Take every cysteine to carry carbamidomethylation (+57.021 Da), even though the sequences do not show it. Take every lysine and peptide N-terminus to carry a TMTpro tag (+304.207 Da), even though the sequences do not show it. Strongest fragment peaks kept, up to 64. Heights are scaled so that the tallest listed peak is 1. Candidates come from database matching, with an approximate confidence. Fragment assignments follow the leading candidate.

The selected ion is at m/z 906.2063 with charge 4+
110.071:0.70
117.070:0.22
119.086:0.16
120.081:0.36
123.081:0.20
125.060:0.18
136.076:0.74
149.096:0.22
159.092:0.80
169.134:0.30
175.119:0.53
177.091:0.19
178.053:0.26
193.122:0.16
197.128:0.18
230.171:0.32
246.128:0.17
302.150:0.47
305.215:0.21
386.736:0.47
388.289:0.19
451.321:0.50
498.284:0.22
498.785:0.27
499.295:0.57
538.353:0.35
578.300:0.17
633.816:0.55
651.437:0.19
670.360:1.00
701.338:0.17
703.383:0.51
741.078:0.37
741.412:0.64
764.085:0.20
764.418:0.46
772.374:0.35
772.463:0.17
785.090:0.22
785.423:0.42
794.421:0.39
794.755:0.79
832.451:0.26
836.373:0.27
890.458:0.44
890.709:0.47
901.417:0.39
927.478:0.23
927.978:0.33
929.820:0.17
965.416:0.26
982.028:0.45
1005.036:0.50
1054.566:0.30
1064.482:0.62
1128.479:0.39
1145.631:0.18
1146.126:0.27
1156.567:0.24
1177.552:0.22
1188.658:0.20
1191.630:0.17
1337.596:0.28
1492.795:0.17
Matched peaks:
- 175.12: y1
- 836.37: y6
- 965.42: y7
- 1128.48: y8
- 772.46: b4
- 386.74: b4^2
- 1005.04: b12^2
- 670.36: b12^3
- 1054.57: b13^2
- 703.38: b13^3
- 741.08: b14^3
- 794.42: b15^3
- 701.34: y5-CH4SO
- 772.37: y6-CH4SO
- 901.42: y7-CH4SO
- 1064.48: y8-CH4SO
- 1337.60: y10-CH4SO
- 136.08: immonium Y
- 159.09: immonium W
- 305.22: cleaved tag
- 741.41: b14^3+i
- 794.76: b15^3+i
Likeliest peptide: RVPDITECKEGDVLCIYEAEM[Oxidation]QWR
Estimated confidence: probable, 90%
Molecular formula: C144[13C]14H251N37[15N]4O49S3; Precursor error: +1.1 ppm; Matched intensity: 46%; Cleavages seen: 9 of 23; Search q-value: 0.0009; Source protein: NADH dehydrogenase [ubiquinone] 1 beta subcomplex subunit 10 (Ndufb10, Q9DCS9); Species: Mus musculus; Precursor neutral mass: 3620.796 Da; Residues whose order the peaks leave open: R1-D4, I5-D12, A19-W23

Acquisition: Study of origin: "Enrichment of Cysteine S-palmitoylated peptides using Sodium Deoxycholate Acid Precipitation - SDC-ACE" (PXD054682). The study's record names Acyrthosiphon pisum and Mus musculus. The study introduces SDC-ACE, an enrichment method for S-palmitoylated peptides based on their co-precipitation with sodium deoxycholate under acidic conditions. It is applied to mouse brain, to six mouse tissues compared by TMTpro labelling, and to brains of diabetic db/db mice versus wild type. Sample conditions: material: tissue membrane protein fraction (pooled TMT mix of six tissues); tmt channels: kidney, heart, brain, liver, brown adipose tissue, white adipose tissue (2 replicates each), tissue mixture; extract: SDC-ACE enriched de-palmitoylated peptides; method: TMTpro labelling, high pH RP fractionation, Orbitrap Exploris 480, HCD; fraction: high pH fraction 04. Protease: trypsin. Tandem mass spectra were obtained by HCD.